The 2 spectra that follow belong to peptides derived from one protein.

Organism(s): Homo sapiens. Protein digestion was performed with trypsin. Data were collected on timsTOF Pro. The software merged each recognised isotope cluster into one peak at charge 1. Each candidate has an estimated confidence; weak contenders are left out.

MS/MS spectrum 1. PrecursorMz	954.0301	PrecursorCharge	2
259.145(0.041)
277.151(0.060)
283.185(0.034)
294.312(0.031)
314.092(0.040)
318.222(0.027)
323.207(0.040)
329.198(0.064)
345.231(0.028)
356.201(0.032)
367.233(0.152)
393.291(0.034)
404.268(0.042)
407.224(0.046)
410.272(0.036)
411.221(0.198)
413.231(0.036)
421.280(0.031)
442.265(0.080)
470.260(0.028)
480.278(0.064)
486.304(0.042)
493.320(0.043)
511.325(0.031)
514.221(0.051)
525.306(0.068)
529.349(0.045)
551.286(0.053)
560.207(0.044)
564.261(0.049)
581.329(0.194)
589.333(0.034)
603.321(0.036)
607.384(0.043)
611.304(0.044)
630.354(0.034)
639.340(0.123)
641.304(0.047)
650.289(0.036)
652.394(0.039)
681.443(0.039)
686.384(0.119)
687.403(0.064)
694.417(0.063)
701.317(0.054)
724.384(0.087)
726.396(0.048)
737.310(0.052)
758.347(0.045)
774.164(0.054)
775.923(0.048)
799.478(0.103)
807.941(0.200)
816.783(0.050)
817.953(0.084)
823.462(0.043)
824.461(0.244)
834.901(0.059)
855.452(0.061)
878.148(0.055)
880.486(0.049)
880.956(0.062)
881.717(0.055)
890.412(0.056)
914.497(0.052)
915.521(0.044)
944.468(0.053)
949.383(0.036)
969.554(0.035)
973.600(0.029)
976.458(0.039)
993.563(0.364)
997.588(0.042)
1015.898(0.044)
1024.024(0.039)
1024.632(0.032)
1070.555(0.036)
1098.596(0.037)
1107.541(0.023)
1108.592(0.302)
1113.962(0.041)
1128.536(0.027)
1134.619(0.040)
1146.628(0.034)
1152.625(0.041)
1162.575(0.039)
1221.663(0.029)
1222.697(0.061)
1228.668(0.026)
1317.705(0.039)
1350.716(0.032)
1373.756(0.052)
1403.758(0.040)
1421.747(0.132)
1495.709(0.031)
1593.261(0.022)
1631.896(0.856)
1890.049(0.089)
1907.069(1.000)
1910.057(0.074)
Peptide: FKPLAEIDGIELTYGIK
Assignment confidence: confident
Fragment annotation:
mz,ion
480.278,y(4)
581.329,y(5)
694.417,y(6)
823.462,y(7)
993.563,y(9)
1108.592,y(10)
1221.663,y(11)
1350.716,y(12)
1421.747,y(13)
1631.896,y(15)
880.486,y(16)²⁺
486.304,b(4)
686.384,b(6)
799.478,b(7)
914.497,b(8)
1403.758,y(13)-H2O
807.941,y(15)-NH3²⁺
259.145,b(2)-NH3
356.201,b(3)-NH3
345.231,a(3)
411.221,internal PLAE

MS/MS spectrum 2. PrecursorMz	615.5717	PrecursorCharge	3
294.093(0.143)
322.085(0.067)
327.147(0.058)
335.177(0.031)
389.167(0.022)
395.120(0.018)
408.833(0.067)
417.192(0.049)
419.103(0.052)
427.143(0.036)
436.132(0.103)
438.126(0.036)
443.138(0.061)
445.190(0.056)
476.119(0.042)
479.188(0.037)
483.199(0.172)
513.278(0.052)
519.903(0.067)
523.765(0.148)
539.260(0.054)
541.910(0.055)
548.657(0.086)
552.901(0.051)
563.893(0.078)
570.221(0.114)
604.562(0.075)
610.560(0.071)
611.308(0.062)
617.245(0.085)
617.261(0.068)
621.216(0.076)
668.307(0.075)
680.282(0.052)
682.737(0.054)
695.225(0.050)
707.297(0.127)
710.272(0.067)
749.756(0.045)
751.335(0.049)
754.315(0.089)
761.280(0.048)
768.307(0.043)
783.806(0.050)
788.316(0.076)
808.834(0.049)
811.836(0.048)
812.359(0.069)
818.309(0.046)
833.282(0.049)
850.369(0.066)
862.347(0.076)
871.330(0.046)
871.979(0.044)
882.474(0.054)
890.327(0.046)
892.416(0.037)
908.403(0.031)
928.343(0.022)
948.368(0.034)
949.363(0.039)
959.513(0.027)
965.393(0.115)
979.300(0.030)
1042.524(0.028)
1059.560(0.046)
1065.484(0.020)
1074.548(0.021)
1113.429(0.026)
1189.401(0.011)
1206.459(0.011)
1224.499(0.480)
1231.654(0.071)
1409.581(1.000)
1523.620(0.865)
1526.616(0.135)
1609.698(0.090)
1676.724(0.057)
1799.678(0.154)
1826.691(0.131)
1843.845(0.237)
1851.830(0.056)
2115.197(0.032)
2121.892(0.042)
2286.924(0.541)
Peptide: C[Cysteinyl]VNGQC[Carbamidomethyl]VC[Carbamidomethyl]HEGFMGK
Assignment confidence: fairly confident
Fragment annotation:
mz,ion
335.177,y(3)
539.260,y(5)
668.307,y(6)
965.393,y(8)
483.199,y(8)²⁺
1224.499,y(10)
1409.581,y(12)
1523.620,y(13)
811.836,y(14)²⁺
322.085,b(2)
436.132,b(3)
621.216,b(5)
948.368,y(8)-NH3
419.103,b(3)-NH3
476.119,b(4)-NH3
294.093,a(2)
949.363,y(8)-NH3+i

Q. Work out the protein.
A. Tenascin (TNC, P24821).